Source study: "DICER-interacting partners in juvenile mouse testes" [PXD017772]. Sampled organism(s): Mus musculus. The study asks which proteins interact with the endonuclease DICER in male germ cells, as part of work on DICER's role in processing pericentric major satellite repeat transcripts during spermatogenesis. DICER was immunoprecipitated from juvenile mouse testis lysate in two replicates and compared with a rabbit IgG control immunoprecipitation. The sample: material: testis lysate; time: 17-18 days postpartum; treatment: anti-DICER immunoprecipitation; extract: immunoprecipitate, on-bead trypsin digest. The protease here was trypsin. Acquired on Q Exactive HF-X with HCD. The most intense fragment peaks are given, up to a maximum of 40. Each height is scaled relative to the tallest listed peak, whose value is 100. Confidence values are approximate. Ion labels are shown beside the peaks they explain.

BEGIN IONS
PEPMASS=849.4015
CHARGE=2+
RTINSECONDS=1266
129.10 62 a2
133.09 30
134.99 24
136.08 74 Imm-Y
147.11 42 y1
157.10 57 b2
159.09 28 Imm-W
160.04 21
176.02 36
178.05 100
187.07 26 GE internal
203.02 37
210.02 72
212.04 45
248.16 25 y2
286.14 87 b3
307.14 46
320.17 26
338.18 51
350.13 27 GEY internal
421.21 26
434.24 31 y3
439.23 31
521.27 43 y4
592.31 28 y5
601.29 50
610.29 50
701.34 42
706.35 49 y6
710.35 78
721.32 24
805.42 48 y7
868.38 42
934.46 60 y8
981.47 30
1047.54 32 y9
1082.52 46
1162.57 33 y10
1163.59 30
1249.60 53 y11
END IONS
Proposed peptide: VGEYSDLEVNASWTK
Confidence: high
Close rivals: none found
Modifications: none
Precursor mass error: -3.5 ppm
Explained intensity: 46%
Cleavages seen: 13 of 14
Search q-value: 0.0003
Protein: Endoribonuclease Dicer (Dicer1, Q8R418)
Position in protein: 121-135
Observed mass: 1696.788 Da
Order taken from the database: V1-G2